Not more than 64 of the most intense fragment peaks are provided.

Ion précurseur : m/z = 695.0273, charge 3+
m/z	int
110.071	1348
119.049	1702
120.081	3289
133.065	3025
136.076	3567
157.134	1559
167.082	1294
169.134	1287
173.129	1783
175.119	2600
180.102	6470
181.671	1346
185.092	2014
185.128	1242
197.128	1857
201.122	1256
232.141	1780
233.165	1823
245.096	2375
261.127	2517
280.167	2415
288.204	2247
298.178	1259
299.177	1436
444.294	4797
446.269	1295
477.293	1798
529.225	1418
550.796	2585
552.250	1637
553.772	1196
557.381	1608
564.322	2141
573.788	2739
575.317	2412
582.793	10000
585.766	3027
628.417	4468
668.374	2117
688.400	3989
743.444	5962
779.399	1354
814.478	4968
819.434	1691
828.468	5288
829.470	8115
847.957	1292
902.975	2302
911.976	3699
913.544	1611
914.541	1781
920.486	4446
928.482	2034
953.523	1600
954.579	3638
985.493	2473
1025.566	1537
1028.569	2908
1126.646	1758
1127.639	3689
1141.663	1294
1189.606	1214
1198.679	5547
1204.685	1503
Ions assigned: 175.119 y1; 288.204 y2; 444.294 y4; 557.381 y5; 628.417 y6; 743.444 y7; 814.478 y8; 913.544 y9; 1028.569 y10; 1141.663 y11; 1198.679 y12; 668.374 y13^2; 911.976 y17^2; 985.493 y18^2; 261.127 b2; 585.766 b10^2; 902.975 y17-H2O^2; 197.128 b2-CH4SO; 110.071 H immonium; 914.541 y9 M+1
Hits:
1) LM(+15.99)ETWAHGLDVADALGVIR, 99%
Precursor mass error: +1.6 ppm | Bond coverage: 14 of 18 | From protein: Uncharacterized protein Rv0036c (Rv0036c, P9WM91) | Protein positions: 136-154 | Neutral mass: 2082.060 Da | Order taken from the database: E3-A6, G16-V17

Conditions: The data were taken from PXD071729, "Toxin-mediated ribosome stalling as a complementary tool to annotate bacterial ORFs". The analysed material came from Mycobacterium tuberculosis H37Rv. Proteins were subjected to digestion with trypsin. The instrument used was Orbitrap Eclipse.